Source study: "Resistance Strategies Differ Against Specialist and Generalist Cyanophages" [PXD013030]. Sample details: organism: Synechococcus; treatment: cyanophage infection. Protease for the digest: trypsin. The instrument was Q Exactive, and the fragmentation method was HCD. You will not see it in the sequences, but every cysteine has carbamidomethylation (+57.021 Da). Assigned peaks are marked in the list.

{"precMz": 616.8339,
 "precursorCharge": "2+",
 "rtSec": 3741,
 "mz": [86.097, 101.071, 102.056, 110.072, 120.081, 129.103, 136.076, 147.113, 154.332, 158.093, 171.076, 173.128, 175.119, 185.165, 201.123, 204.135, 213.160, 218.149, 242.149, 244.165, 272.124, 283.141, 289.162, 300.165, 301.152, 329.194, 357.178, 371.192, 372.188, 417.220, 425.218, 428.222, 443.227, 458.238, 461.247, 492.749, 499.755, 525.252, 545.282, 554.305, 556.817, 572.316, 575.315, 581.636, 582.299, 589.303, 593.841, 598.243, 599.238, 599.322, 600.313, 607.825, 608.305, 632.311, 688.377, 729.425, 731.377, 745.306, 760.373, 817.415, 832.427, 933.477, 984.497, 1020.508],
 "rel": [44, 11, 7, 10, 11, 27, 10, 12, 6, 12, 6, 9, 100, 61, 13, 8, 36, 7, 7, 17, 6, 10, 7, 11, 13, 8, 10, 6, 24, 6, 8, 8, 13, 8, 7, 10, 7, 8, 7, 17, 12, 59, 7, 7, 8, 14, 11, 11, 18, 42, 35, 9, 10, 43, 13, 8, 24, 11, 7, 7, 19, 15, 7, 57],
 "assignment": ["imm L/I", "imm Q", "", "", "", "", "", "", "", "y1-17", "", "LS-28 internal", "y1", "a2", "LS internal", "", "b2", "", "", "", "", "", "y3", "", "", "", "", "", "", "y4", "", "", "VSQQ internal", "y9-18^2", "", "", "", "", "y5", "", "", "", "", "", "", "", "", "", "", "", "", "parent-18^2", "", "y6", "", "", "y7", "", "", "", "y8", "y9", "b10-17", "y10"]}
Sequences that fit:
1. VLSTTVSQQGGR | 0.99
Calculated mass: 1231.6521 Da
Precursor mass error: +1.0 ppm
Share of listed intensity explained: 47%
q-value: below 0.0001
Precursor neutral mass: 1231.653 Da
Order not fixed by the main ion series: V1-L2